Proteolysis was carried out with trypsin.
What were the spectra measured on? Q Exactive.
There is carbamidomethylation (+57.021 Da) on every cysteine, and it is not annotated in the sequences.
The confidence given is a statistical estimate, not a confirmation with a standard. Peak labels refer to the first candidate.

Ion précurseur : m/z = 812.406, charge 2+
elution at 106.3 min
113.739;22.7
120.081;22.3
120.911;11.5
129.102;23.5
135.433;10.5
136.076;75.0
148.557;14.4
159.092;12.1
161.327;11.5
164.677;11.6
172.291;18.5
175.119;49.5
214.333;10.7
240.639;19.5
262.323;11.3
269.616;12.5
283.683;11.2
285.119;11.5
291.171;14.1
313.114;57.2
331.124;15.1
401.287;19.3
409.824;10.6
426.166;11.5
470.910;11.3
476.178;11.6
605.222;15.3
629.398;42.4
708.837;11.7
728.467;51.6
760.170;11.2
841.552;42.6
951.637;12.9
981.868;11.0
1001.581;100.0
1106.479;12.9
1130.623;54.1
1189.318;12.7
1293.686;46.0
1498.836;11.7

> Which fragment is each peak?
175.119 → y1
401.287 → y3
629.398 → y5
728.467 → y6
841.552 → y7
1001.581 → y8
1130.623 → y9
1293.686 → y10
331.124 → b4
313.114 → b4-H2O
476.178 → b5-H2O
605.222 → b6-H2O
136.076 → imm. Y

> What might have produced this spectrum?
DGGTYECLVEVLLR
How sure: high, 99%

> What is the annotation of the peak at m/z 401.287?
The signal at m/z 401.287 corresponds to y3, namely the last 3 residues (LLR), charge 1+.

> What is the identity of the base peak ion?
mz=1001.581; ion=y8; description=the last 8 residues (CLVEVLLR), charge 1+